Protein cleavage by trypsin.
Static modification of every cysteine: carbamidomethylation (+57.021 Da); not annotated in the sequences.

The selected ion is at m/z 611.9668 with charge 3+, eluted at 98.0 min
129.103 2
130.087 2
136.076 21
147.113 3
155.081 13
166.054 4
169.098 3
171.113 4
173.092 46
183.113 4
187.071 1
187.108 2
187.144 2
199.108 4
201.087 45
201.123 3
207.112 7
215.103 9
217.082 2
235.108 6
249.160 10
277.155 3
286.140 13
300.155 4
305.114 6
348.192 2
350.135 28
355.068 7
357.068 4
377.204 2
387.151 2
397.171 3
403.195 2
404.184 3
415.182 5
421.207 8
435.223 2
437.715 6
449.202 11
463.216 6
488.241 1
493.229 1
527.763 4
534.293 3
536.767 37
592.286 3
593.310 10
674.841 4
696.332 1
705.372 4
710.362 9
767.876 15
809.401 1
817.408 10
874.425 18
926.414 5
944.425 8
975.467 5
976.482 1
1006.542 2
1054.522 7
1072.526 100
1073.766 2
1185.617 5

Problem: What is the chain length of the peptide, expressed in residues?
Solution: Number of residues: 16.

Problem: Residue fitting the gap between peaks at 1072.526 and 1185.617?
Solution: The step is 113.091; leucine or isoleucine (L/I) has residue mass 113.084 and matches it.

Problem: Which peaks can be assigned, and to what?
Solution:
147.11  y(1)
377.20  y(3)
874.43  y(7)
437.72  y(7)++
975.47  y(8)
488.24  y(8)++
1072.53  y(9)
536.77  y(9)++
1185.62  y(10)
593.31  y(10)++
674.84  y(11)++
710.36  y(12)++
767.88  y(13)++
817.41  y(14)++
201.09  b(2)
300.16  b(3)
415.18  b(4)
129.10  y(1)-H2O
130.09  y(1)-NH3
1054.52  y(9)-H2O
527.76  y(9)-H2O++
397.17  b(4)-H2O
173.09  a(2)
171.11  internal PT-CO
187.07  internal DA
187.11  internal VD-CO
199.11  internal PT
207.11  internal AY-CO
215.10  internal VD
217.08  internal DT
235.11  internal AY
249.16  internal YI-CO
277.16  internal YI
286.14  internal VDA
348.19  internal AYI
350.14  internal DAY
449.20  internal VDAY
463.22  internal DAYI
696.33  internal PTPERD
136.08  imm Y

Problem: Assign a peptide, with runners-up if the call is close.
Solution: AEVDAYIPTPERDTEK
ID confidence: firm
Alternative assignments: nothing close